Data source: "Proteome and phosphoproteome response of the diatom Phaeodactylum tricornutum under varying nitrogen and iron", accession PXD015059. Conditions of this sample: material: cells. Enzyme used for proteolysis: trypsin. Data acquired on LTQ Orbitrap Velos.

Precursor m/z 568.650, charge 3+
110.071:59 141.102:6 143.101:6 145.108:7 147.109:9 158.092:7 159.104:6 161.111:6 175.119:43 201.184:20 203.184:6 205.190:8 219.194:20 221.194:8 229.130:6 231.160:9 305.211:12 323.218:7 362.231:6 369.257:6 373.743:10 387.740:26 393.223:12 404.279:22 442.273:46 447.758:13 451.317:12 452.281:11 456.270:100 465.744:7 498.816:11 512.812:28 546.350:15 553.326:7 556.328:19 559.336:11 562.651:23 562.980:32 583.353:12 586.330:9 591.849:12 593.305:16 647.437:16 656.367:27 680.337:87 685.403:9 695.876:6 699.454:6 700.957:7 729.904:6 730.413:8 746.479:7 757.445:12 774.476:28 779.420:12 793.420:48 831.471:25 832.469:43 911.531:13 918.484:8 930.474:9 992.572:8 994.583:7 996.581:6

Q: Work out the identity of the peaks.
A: {"y1 +R": 175.119, "y3 +FA": 393.223, "y5 +AE": 593.305, "y6 +S": 680.337, "y7 +L": 793.420, "y8 +H": 930.474, "y8^2": 465.744, "b1^2 +(itraq8)-R": 231.160, "b3^2 +IA": 323.218, "b4 +E": 774.476, "b4^2": 387.740, "b5 +H": 911.531, "b5^2": 456.270, "b6^2 +L": 512.812, "b7^2 +S": 556.328, "b8^2 +A": 591.849, "b9^2 +E": 656.367, "b10^2 +F": 729.904, "y1-17": 158.092, "y2-17": 229.130, "b4-17": 757.445, "b5-17^2": 447.758, "a4": 746.479, "p-18^3": 562.651, "p-17^3": 562.980, "H immonium": 110.071, "intact tag": 305.211}

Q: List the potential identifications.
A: (itraq8)-RIAEHLSAEFAR (99%)

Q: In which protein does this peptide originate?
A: Argininosuccinate synthase (PTTT1_LOCUS7083, A0A8J9SPG7), residues 310 to 321.

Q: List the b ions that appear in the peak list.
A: b1, b3, b4, b5, b6, b7, b8, b9 and b10.

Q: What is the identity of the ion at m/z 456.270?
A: The ion observed at m/z 456.270 is b5^2. It represents the first 5 residues (RIAEH), charge 2+.